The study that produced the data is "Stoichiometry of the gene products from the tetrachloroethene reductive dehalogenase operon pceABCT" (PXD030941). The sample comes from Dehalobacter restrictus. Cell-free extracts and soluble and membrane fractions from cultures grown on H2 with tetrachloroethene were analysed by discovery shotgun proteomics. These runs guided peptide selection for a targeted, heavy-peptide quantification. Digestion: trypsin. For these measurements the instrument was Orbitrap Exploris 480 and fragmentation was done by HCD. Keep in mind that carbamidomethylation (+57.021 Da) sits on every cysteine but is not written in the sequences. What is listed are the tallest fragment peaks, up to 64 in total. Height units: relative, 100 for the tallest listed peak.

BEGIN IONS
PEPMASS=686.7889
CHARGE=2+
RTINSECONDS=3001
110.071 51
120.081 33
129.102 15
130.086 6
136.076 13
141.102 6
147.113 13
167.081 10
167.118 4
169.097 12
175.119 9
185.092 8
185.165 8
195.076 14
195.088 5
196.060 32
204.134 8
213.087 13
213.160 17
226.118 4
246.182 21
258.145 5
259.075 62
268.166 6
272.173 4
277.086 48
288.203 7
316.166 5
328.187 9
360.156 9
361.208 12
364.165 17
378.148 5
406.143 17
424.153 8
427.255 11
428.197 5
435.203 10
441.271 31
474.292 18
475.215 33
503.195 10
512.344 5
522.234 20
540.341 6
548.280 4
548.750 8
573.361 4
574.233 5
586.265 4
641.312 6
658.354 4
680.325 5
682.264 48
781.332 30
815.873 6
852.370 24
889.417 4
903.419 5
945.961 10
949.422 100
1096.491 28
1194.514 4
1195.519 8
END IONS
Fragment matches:
y1 +K: 147.113
y2 +G: 204.134
y3 +C: 364.165
y4 +A: 435.203
y5 +S: 522.234
y6 +C: 682.264
y7 +V: 781.332
y8 +A: 852.370
y9 +P: 949.422
y9++: 475.215
y10 +F: 1096.491
y10++: 548.750
b2 +EM[Oxidation]: 277.086
b3 +F: 424.153
y1-H2O: 129.102
y1-NH3: 130.086
b2-CH4SO: 213.087
b2-H2O: 259.075
b3-CH4SO: 360.156
b3-H2O: 406.143
b4-H2O: 503.195
b5-H2O: 574.233
internal-PA-CO: 141.102
internal-PA: 169.097
internal-PAV: 268.166
internal-FPA: 316.166
internal-PAVC: 428.197
internal-PAVCSA: 586.265
F immonium: 120.081
Shortlist:
1) EM[Oxidation]FPAVCSACGK (confidence 0.99)
Modified residues: oxidation on M2 | Precursor error: +0.8 ppm | Bonds covered: 10 of 11 | Taxon: Dehalobacter restrictus | Neutral mass: 1371.563 Da | Order not fixed by the main ion series: E1-M2